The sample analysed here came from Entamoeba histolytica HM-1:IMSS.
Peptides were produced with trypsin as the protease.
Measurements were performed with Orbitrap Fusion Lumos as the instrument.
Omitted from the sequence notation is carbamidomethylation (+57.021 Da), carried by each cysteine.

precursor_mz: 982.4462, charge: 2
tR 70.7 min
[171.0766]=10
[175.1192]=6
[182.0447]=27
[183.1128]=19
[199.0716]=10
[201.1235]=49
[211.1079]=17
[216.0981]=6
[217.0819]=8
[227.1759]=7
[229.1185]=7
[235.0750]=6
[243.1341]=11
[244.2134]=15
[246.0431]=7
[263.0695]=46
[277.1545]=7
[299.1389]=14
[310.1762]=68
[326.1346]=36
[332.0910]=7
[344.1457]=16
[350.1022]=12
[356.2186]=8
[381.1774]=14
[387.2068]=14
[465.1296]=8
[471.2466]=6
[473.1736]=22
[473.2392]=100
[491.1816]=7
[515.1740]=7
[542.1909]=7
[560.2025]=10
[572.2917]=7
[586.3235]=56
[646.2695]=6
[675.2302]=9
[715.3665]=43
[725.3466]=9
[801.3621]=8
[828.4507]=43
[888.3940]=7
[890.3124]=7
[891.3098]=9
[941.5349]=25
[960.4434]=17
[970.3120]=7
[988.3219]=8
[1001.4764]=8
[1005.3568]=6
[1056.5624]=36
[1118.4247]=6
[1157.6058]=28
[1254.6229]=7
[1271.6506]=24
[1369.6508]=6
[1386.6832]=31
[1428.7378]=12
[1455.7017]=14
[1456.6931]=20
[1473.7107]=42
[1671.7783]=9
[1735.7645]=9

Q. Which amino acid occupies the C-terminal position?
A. K = lysine.

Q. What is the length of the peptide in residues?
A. Peptide length = 16 residues.

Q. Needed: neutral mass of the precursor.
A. First m/z − 1.00728, then × 2: 1962.878 Da.

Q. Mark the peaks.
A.
* 310.1762 = y_2+ +YK
* 473.2392 = y_3+ +Y
* 586.3235 = y_4+ +I
* 715.3665 = y_5+ +E
* 828.4507 = y_6+ +L
* 941.5349 = y_7+ +I
* 1056.5624 = y_8+ +D
* 1157.6058 = y_9+ +T
* 1271.6506 = y_10+ +N
* 1386.6832 = y_11+ +D
* 1473.7107 = y_12+ +S
* 1735.7645 = y_14+ +DM[+15.9949]
* 229.1185 = b_2+ +EV
* 344.1457 = b_3+ +D
* 491.1816 = b_4+ +M[+15.9949]
* 1254.6229 = y_10-NH3+
* 1369.6508 = y_11-NH3+
* 1455.7017 = y_12-H2O+
* 1456.6931 = y_12-NH3+
* 1671.7783 = y_14-CH4SO+
* 211.1079 = b_2-H2O+
* 326.1346 = b_3-H2O+
* 473.1736 = b_4-H2O+
* 560.2025 = b_5-H2O+
* 675.2302 = b_6-H2O+
* 890.3124 = b_8-H2O+
* 891.3098 = b_8-NH3+
* 1118.4247 = b_10-H2O+
* 201.1235 = a_2+
* 199.0716 = internal TD-H2O
* 216.0981 = internal NT
* 217.0819 = internal TD
* 227.1759 = internal IL
* 235.0750 = internal M[+15.9949]S
* 243.1341 = internal LE
* 263.0695 = internal DM[+15.9949]
* 277.1545 = internal IY
* 332.0910 = internal DM[+15.9949]S-H2O
* 350.1022 = internal DM[+15.9949]S
* 356.2186 = internal ILE
* 465.1296 = internal DM[+15.9949]SD
* 471.2466 = internal DILE

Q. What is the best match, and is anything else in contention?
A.
#1 EVDM[+15.9949]SDNTDILEIYYK: 99%